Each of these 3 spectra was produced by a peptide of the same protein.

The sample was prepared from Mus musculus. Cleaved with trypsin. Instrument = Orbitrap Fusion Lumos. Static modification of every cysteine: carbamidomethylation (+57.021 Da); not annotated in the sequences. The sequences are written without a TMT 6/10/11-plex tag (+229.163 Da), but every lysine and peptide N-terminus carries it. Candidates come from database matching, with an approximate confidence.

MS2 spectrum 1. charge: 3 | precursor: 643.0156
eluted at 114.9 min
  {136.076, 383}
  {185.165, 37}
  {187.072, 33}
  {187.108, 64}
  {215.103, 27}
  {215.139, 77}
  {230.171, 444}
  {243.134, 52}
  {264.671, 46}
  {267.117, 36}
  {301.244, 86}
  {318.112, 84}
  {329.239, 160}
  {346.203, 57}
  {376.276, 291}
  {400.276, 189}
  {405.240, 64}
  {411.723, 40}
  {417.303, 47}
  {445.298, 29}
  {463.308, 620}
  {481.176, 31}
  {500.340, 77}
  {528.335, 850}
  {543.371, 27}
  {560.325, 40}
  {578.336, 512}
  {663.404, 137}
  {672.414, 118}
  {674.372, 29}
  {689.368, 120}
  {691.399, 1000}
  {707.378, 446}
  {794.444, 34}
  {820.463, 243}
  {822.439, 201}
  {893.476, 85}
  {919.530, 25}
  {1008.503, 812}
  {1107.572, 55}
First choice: VAQYMADVLEDSK
Certainty: 99%
Could also be: none found
Peak assignments: 376.28 y1 +K | 463.31 y2 +S | 578.34 y3 +D | 707.38 y4 +E | 820.46 y5 +L | 919.53 y6 +V | 329.24 b1 +V | 400.28 b2 +A | 528.34 b3 +Q | 691.40 b4 +Y | 822.44 b5 +M | 893.48 b6 +A | 1008.50 b7 +D | 1107.57 b8 +V | 445.30 y2-H2O | 560.33 y3-H2O | 689.37 y4-H2O | 674.37 b4-NH3 | 301.24 a1 | 500.34 a3 | 663.40 a4 | 794.44 a5 | 187.07 internal AD | 187.11 internal DV-CO | 215.10 internal DV | 215.14 internal LE-CO | 243.13 internal LE | 318.11 internal MAD | 481.18 internal YMAD | 136.08 imm. Y | 230.17 tag ion

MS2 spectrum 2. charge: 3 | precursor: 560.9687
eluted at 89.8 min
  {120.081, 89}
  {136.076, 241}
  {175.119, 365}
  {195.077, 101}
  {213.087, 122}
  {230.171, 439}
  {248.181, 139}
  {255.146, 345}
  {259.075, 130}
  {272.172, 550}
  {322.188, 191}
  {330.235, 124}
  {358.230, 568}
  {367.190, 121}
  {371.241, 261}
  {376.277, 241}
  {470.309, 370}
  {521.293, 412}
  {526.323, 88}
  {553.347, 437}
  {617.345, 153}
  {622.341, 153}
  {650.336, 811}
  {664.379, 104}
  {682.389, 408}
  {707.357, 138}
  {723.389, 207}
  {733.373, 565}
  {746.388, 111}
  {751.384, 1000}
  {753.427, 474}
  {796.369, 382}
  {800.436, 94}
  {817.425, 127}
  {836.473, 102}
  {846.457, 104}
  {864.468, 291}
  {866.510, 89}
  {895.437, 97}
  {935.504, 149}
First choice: QYETLAEM[Oxidation]VVPR
Certainty: 99%
Could also be: none found
Peak assignments: 175.12 y1 +R | 272.17 y2 +P | 371.24 y3 +V | 470.31 y4 +V | 617.35 y5 +M[Oxidation] | 746.39 y6 +E | 817.43 y7 +A | 358.23 b1 +Q | 521.29 b2 +Y | 650.34 b3 +E | 751.38 b4 +T | 864.47 b5 +L | 935.50 b6 +A | 255.15 y2-NH3 | 553.35 y5-CH4SO | 682.39 y6-CH4SO | 753.43 y7-CH4SO | 866.51 y8-CH4SO | 733.37 b4-H2O | 846.46 b5-H2O | 330.24 a1 | 622.34 a3 | 723.39 a4 | 836.47 a5 | 136.08 imm. Y | 230.17 tag ion

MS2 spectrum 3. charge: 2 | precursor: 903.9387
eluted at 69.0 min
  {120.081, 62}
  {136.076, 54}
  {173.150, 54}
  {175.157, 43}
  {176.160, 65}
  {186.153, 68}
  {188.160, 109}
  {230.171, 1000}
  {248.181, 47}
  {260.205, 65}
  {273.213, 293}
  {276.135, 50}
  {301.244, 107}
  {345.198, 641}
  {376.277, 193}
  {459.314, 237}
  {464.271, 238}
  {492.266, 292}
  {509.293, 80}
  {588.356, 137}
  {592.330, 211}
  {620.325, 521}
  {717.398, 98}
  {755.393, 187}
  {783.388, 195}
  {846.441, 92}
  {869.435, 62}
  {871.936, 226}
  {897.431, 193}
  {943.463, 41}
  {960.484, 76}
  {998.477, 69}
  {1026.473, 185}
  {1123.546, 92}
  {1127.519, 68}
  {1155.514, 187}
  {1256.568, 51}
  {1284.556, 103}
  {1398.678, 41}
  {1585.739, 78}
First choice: DFQYNEEEM[Oxidation]K
Certainty: 99%
Could also be: none found
Peak assignments: 376.28 y1 +K | 345.20 b1 +D | 492.27 b2 +F | 620.33 b3 +Q | 783.39 b4 +Y | 897.43 b5 +N | 1026.47 b6 +E | 1155.51 b7 +E | 1284.56 b8 +E | 459.31 y2-CH4SO | 588.36 y3-CH4SO | 717.40 y4-CH4SO | 846.44 y5-CH4SO | 960.48 y6-CH4SO | 1123.55 y7-CH4SO | 1398.68 y9-CH4SO | 464.27 a2 | 592.33 a3 | 755.39 a4 | 869.44 a5 | 998.48 a6 | 1127.52 a7 | 1256.57 a8 | 871.94 precursor-CH4SO++ | 276.14 internal FQ | 120.08 imm. F | 136.08 imm. Y | 230.17 tag ion

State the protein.
V-type proton ATPase subunit C 1 (Atp6v1c1, Q9Z1G3).

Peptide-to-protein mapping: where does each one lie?
VAQYMADVLEDSK (72-84), QYETLAEMVVPR (200-211), DFQYNEEEMK (250-259).

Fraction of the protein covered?
The sequence coverage is 35 of 382 residues, equal to 9%.